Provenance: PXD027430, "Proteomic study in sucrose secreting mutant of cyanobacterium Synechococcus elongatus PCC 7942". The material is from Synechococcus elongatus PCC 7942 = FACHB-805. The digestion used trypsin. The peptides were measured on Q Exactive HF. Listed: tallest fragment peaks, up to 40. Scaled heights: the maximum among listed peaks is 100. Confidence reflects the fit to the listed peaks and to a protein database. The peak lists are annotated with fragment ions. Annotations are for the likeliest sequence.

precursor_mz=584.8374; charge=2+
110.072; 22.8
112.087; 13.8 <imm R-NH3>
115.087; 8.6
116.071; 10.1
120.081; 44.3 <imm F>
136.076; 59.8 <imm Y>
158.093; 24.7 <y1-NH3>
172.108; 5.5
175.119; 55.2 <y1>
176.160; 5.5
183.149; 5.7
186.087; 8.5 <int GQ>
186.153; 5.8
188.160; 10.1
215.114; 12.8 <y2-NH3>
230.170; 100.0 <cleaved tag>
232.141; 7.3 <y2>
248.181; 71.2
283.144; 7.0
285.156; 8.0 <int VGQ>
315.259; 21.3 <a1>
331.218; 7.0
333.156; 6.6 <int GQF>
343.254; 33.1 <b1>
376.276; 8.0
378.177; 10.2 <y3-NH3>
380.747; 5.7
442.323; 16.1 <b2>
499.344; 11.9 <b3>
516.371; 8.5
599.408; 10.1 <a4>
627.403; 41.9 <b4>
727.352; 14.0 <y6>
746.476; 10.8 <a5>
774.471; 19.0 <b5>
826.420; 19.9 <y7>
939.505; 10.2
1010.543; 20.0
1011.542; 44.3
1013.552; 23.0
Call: [TMT6plex]-LVGQFYGR
Assignment confidence: 0.99
Modifications: a TMT 6/10/11-plex tag on the N-terminus
Elemental formula: C52[13C]4H86N13[15N]O13
Theoretical neutral mass: 1167.6603 Da
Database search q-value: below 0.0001
From protein: Photosystem II extrinsic protein O (psbO, P11472)
Stretches of unproven order: none